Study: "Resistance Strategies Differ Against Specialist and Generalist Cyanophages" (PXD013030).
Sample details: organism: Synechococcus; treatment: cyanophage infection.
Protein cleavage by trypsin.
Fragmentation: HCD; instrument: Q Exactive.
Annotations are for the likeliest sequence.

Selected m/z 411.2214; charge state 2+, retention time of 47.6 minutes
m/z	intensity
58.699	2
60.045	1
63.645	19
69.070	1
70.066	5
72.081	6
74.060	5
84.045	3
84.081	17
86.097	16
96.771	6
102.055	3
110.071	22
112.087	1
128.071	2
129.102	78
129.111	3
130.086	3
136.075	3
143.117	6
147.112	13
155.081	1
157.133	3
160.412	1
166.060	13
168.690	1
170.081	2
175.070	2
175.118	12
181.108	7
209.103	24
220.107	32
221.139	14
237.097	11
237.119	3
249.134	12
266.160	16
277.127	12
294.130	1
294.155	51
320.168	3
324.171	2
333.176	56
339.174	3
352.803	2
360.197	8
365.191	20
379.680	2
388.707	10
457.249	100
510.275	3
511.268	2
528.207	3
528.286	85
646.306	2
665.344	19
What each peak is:
  175.118 y1
  360.197 y4
  457.249 y5
  528.286 y6
  665.344 y7
  333.176 y7^2
  294.155 b2
  365.191 b3
  129.102 a1
  266.160 a2
  155.081 internal PG
  181.108 internal HA-CO
  209.103 internal HA
  70.066 immonium P
  72.081 immonium V
  110.071 immonium H
  112.087 immonium R-NH3
  129.111 immonium R
Peptide call: [Carbamidomethyl]-VHAPGAGR - 60%